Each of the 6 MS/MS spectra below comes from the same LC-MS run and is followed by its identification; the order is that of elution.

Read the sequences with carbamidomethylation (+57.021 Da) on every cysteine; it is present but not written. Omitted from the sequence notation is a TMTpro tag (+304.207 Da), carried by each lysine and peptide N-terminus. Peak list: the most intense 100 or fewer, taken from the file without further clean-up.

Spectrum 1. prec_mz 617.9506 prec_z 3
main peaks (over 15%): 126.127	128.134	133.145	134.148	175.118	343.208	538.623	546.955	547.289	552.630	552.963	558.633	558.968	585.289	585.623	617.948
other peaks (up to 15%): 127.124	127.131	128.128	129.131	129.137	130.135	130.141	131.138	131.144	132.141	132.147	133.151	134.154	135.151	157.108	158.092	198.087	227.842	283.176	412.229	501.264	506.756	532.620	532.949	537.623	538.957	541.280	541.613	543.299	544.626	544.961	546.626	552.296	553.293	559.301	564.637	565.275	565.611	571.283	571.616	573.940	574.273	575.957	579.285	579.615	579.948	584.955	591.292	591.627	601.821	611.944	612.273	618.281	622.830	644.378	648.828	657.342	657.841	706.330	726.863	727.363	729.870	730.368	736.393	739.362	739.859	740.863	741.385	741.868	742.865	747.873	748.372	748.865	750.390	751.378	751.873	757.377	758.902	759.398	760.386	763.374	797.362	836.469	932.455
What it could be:
* RGGS(ph)GYHSRS(ph)PAR, 99%
Modifications: phosphorylation on S4 and phosphorylation on S10
Measured neutral mass: 1850.830 Da
Peaks accounted for: 126.127 reporter, 127.124 reporter, 127.131 reporter, 128.128 reporter, 128.134 reporter, 129.131 reporter, 129.137 reporter, 130.135 reporter, 130.141 reporter, 131.138 reporter, 131.144 reporter, 132.141 reporter, 132.147 reporter, 133.145 reporter, 133.151 reporter, 134.148 reporter, 134.154 reporter, 135.151 reporter, 157.108 y1-H2O, 158.092 y1-NH3, 175.118 y1, 343.208 y3, 412.229 y4-H3PO4, 501.264 b7-H3PO4 2+, 506.756 y9-H3PO4 2+, 585.289 precursor-H3PO4 3+, 585.623 precursor-H3PO4 3+ isotope, 611.944 precursor-H2O 3+, 612.273 precursor-H2O 3+ isotope, 617.948 precursor 3+, 618.281 precursor 3+ isotope, 622.830 b9-H3PO4 2+, 644.378 b4-H3PO4, 706.330 b10-H3PO4 2+

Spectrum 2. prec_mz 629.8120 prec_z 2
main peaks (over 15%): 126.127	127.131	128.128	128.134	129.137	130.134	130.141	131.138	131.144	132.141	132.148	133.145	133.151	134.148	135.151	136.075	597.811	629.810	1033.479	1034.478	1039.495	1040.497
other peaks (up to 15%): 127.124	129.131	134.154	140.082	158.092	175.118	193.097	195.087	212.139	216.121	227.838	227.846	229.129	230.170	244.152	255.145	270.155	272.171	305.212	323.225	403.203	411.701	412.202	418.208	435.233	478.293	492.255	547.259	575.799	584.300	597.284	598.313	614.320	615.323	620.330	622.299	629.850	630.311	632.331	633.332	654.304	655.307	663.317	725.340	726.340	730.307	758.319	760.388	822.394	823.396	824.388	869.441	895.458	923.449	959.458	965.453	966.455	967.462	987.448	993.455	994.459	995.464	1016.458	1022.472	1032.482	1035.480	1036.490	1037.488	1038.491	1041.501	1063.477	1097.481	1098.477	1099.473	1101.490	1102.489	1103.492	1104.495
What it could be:
* GGSGGM(ox)GYPR, 99%
Modifications: oxidation on M6
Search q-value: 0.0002
Measured neutral mass: 1257.609 Da
Peaks accounted for: 126.127 reporter, 127.124 reporter, 127.131 reporter, 128.128 reporter, 128.134 reporter, 129.131 reporter, 129.137 reporter, 130.134 reporter, 130.141 reporter, 131.138 reporter, 131.144 reporter, 132.141 reporter, 132.148 reporter, 133.145 reporter, 133.151 reporter, 134.148 reporter, 134.154 reporter, 135.151 reporter, 136.075 Imm-Y, 158.092 y1-NH3, 175.118 y1, 255.145 y2-NH3, 272.171 y2, 305.212 cleaved tag, 418.208 y3-NH3, 435.233 y3, 478.293 a3, 492.255 y4, 597.811 precursor-CH4SO 2+, 598.313 precursor-CH4SO 2+ isotope, 620.330 b5, 629.810 precursor 2+, 630.311 precursor 2+ isotope, 760.388 b7-CH4SO, 824.388 b7, 923.449 b8-CH4SO, 959.458 a8, 987.448 b8

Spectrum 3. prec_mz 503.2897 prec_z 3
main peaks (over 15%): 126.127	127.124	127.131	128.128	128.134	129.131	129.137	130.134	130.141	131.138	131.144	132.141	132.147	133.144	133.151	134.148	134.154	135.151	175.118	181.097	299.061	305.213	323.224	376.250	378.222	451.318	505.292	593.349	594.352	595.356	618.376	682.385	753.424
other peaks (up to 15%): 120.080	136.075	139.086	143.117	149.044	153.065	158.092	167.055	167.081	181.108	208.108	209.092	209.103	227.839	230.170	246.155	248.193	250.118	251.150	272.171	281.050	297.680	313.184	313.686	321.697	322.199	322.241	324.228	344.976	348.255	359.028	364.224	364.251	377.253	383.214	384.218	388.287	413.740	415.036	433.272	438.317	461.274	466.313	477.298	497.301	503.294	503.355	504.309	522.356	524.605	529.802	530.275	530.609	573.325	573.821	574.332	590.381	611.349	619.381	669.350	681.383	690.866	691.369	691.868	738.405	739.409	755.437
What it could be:
* AEIHAACK, 99%
Modifications: only the fixed ones
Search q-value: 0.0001
Measured neutral mass: 1506.847 Da
Peaks accounted for: 126.127 reporter, 127.124 reporter, 127.131 reporter, 128.128 reporter, 128.134 reporter, 129.131 reporter, 129.137 reporter, 130.134 reporter, 130.141 reporter, 131.138 reporter, 131.144 reporter, 132.141 reporter, 132.147 reporter, 133.144 reporter, 133.151 reporter, 134.148 reporter, 134.154 reporter, 135.151 reporter, 305.213 cleaved tag, 348.255 a1, 376.250 b1, 377.253 b1 isotope, 378.222 b4 2+, 413.740 b5 2+, 451.318 y1, 477.298 a2, 505.292 b2, 590.381 a3, 611.349 y2, 618.376 b3, 619.381 b3 isotope, 682.385 y3, 753.424 y4, 755.437 b4

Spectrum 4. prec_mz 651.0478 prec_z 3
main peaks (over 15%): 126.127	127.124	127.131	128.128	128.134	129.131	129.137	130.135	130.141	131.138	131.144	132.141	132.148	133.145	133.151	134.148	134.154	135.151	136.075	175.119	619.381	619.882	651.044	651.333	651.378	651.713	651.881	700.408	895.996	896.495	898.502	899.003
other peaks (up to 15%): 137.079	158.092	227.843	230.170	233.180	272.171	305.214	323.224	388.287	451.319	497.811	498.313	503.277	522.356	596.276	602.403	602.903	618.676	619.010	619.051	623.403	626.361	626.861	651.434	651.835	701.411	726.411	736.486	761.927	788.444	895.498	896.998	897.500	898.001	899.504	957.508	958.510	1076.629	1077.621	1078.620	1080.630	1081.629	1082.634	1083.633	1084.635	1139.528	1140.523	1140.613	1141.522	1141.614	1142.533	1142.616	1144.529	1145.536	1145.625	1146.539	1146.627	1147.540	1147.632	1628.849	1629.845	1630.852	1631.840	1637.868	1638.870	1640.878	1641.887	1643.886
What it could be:
* AKADAADQAALAAR, 99%
Modifications: only the fixed ones
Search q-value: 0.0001
Measured neutral mass: 1950.122 Da
Peaks accounted for: 126.127 reporter, 127.124 reporter, 127.131 reporter, 128.128 reporter, 128.134 reporter, 129.131 reporter, 129.137 reporter, 130.135 reporter, 130.141 reporter, 131.138 reporter, 131.144 reporter, 132.141 reporter, 132.148 reporter, 133.145 reporter, 133.151 reporter, 134.148 reporter, 134.154 reporter, 135.151 reporter, 158.092 y1-NH3, 175.119 y1, 305.214 cleaved tag, 497.811 b4 2+, 498.313 b4 2+ isotope, 626.361 b7 2+, 626.861 b7 2+ isotope, 651.044 precursor 3+, 700.408 y7, 701.411 y7 isotope, 788.444 y13 2+, 957.508 y10, 958.510 y10 isotope

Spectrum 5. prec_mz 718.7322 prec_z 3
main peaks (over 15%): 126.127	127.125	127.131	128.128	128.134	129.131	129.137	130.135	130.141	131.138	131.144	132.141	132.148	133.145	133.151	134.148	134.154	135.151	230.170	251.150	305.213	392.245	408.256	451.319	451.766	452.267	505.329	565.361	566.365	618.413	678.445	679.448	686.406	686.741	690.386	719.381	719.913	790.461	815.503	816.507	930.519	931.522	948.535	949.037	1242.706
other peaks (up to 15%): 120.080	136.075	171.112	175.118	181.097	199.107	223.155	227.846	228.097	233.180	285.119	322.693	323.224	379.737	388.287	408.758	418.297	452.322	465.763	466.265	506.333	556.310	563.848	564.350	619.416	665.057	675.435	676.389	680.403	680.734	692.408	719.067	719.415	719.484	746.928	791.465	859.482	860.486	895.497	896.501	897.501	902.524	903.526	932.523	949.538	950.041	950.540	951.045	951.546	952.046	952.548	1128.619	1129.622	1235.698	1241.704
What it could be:
* SLLGDS(ph)APTLHLNK, 99%
Modifications: phosphorylation on S6
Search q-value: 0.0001
Measured neutral mass: 2153.175 Da
Peaks accounted for: 126.127 reporter, 127.125 reporter, 127.131 reporter, 128.128 reporter, 128.134 reporter, 129.131 reporter, 129.137 reporter, 130.135 reporter, 130.141 reporter, 131.138 reporter, 131.144 reporter, 132.141 reporter, 132.148 reporter, 133.145 reporter, 133.151 reporter, 134.148 reporter, 134.154 reporter, 135.151 reporter, 305.213 cleaved tag, 392.245 b1, 408.256 y4 2+, 408.758 y4 2+ isotope, 451.319 y1, 452.322 y1 isotope, 505.329 b2, 506.333 b2 isotope, 563.848 y7 2+, 564.350 y7 2+ isotope, 565.361 y2, 566.365 y2 isotope, 618.413 b3, 619.416 b3 isotope, 675.435 b4, 678.445 y3, 679.448 y3 isotope, 790.461 b5, 791.465 b5 isotope, 815.503 y4, 816.507 y4 isotope, 859.482 b6-H3PO4, 860.486 b6-H3PO4 isotope, 930.519 b7-H3PO4, 931.522 b7-H3PO4 isotope, 932.523 b7-H3PO4 2nd isotope, 1128.619 b9-H3PO4, 1129.622 b9-H3PO4 isotope, 1241.704 b10-H3PO4

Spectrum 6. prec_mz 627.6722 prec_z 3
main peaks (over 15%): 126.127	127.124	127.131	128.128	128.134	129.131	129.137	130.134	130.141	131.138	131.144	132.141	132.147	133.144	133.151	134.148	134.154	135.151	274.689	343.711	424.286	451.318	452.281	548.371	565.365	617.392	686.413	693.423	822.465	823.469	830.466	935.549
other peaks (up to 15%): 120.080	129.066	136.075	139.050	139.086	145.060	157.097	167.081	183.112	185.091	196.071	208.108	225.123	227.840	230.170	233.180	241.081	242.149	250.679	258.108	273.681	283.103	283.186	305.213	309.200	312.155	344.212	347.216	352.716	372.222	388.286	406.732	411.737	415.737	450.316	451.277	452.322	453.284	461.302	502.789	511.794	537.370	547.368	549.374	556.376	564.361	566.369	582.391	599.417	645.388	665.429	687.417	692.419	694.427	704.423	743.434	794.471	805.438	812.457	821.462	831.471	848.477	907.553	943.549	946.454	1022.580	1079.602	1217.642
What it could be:
* FIQELSGSS(ph)PK, 99%
Modifications: phosphorylation on S9
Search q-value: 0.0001
Measured neutral mass: 1879.995 Da
Peaks accounted for: 120.080 Imm-F, 126.127 reporter, 127.124 reporter, 127.131 reporter, 128.128 reporter, 128.134 reporter, 129.131 reporter, 129.137 reporter, 130.134 reporter, 130.141 reporter, 131.138 reporter, 131.144 reporter, 132.141 reporter, 132.147 reporter, 133.144 reporter, 133.151 reporter, 134.148 reporter, 134.154 reporter, 135.151 reporter, 145.060 internal-SG, 242.149 internal-IQ, 258.108 internal-QE, 274.689 y2 2+, 305.213 cleaved tag, 309.200 y3-H3PO4 2+, 352.716 y4-H3PO4 2+, 424.286 a1, 451.318 y1, 452.281 b1, 452.322 y1 isotope, 453.284 b1 isotope, 537.370 a2, 548.371 y2, 549.374 y2 isotope, 565.365 b2, 566.369 b2 isotope, 617.392 y3-H3PO4, 665.429 a3, 693.423 b3, 694.427 b3 isotope, 704.423 y4-H3PO4, 794.471 a4, 805.438 b4-NH3, 822.465 b4, 823.469 b4 isotope, 848.477 y6-H3PO4, 907.553 a5, 935.549 b5, 946.454 y6, 1022.580 b6, 1079.602 b7

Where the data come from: The specimen is from Homo sapiens. The study identifies TBK1 phosphorylation targets linked to ALS/FTD by comparing isogenic induced pluripotent stem cell lines with different TBK1 genotypes, both as proliferating stem cells and as induced excitatory neurons. Samples were multiplexed with TMTpro 18-plex labels and analysed by phosphoproteomics normalised to protein abundance. Conditions of this sample: method: TMTpro 18-plex, Orbitrap HCD MS2. Enzyme: trypsin. The data were collected using HCD fragmentation.